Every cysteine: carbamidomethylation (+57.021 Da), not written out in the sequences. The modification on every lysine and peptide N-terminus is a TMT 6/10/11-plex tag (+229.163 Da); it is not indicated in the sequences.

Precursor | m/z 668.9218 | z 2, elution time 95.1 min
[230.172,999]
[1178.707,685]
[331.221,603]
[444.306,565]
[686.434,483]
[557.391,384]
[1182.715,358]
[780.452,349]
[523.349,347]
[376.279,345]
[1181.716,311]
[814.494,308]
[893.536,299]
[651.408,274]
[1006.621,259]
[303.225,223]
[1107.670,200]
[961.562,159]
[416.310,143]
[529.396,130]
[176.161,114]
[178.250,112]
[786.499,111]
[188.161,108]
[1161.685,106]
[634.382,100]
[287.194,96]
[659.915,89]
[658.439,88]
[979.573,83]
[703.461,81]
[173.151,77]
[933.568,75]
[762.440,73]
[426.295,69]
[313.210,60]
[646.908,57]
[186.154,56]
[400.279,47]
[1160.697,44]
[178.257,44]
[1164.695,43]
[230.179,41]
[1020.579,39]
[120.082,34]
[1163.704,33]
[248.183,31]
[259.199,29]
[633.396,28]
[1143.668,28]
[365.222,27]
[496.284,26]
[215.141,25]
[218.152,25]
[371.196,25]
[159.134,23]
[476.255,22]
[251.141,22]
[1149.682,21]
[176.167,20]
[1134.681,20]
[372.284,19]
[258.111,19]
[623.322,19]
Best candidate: TLLEQFK - 99%
Elemental formula: C57[13C]8H107N11[15N]2O16
Calculated monoisotopic mass: 1335.8168 Da
Share of listed intensity explained: 68%
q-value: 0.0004
Order not shown by the fragments: none
Fragment annotation: {"tag ion": 230.172, "b1": 331.221, "b2": 444.306, "b4": 686.434, "b3": 557.391, "y4": 780.452, "y2": 523.349, "y1": 376.279, "b5": 814.494, "y5": 893.536, "y3": 651.408, "y6": 1006.621, "a1": 303.225, "b6": 961.562, "a2": 416.310, "a3": 529.396, "a5": 786.499, "y3-17": 634.382, "precursor-18^2": 659.915, "a4": 658.439, "a6": 933.568, "y4-18": 762.440, "b2-18": 426.295, "immonium F": 120.082, "y3-18": 633.396, "internal-LEQ": 371.196, "internal-EQ": 258.111}

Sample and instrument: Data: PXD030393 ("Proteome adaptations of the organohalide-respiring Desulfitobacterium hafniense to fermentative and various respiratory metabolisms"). Biological source: Desulfitobacterium hafniense DCB-2. Conditions of this sample: strain: DCB-2; material: cells; extract: OFF-Gel peptide fraction; fraction: 04. Peptides were generated by digestion with trypsin. Which instrument and fragmentation? Orbitrap Fusion Lumos and HCD.